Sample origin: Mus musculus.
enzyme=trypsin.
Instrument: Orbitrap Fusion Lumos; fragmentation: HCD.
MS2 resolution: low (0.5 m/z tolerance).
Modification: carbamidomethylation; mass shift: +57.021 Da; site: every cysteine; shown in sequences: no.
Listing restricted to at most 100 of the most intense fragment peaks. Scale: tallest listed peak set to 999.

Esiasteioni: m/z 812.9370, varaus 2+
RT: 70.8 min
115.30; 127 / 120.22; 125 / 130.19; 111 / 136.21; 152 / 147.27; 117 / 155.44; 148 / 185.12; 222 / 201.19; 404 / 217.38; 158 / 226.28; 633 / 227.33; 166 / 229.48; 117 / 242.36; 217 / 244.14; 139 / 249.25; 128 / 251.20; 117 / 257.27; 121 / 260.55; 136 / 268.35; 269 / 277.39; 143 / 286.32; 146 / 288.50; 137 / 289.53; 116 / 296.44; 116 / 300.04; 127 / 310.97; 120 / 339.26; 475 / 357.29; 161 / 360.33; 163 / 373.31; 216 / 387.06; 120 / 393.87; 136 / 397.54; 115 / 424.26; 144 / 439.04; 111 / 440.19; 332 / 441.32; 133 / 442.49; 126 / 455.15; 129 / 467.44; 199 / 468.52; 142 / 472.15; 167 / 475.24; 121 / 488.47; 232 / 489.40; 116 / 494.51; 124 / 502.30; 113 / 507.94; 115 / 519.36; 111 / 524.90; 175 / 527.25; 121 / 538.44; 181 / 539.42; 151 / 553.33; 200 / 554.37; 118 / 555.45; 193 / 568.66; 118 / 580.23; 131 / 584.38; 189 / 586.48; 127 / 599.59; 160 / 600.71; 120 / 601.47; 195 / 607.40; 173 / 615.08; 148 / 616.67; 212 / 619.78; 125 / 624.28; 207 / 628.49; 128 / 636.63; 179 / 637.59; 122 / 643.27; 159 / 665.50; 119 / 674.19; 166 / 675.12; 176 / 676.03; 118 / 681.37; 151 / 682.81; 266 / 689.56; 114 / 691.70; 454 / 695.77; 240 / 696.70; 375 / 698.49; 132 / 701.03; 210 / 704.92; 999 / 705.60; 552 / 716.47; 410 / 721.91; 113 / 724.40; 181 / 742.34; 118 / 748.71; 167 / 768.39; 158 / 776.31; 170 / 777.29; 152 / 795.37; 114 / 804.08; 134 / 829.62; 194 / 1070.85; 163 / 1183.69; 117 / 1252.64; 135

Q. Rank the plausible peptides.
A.
* DTPQLQLLDLQANR - almost certain

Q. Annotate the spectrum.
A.
| m/z | ion |
|---|---|
| 704.92 | y12++ |
| 716.47 | y6+ |
| 488.47 | y4+ |
| 601.47 | y5+ |
| 829.62 | y7+ |
| 555.45 | b5+ |
| 538.44 | b5-NH3+ |
| 472.15 | y8++ |
| 1070.85 | y9+ |
| 360.33 | y3+ |
| 286.32 | a3+ |
| 424.26 | b4-H2O+ |
| 804.08 | precursor-H2O++ |
| 698.49 | y6-H2O+ |
| 665.50 | b6-H2O+ |
| 1183.69 | y10+ |

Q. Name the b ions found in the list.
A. b5.

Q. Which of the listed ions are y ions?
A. y3, y4, y5, y6, y7, y8, y9, y10 and y12.